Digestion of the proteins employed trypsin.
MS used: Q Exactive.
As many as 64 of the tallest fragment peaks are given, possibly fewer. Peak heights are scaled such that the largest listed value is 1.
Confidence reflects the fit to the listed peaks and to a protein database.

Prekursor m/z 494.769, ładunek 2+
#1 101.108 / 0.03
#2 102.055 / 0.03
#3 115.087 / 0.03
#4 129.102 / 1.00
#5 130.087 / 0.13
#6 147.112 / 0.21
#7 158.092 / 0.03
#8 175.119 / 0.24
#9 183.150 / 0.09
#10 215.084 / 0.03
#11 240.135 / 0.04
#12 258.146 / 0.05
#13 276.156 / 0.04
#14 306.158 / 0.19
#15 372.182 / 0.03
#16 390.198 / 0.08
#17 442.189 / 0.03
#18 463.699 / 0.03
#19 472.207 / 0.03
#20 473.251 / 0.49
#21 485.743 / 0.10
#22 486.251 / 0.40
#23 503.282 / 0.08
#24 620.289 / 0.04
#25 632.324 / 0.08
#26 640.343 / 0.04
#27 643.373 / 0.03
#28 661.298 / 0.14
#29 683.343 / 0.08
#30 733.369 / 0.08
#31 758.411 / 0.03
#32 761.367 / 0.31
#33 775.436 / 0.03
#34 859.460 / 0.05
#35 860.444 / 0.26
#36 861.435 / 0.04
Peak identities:
ion	m/z
y1-H2O	129.102
b4	486.251
y6	761.367
y7	860.444
y1	147.112
y1-NH3	130.087
y3	390.198
y5	632.324
y4	503.282
y2-H2O	258.146
y2	276.156
immonium E	102.055
a1	101.108
Matches:
- KVEELNEK (prob. 99%)
Modified residues: none
Elemental formula: C42H73N11O16
Calculated monoisotopic mass: 987.5237 Da
Share of listed intensity explained: 59%
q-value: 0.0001
Protein: Uncharacterized protein (SHCRBa_184_K13_R_80, A0A059Q280)
Residues: 163-170
Observed mass: 987.523 Da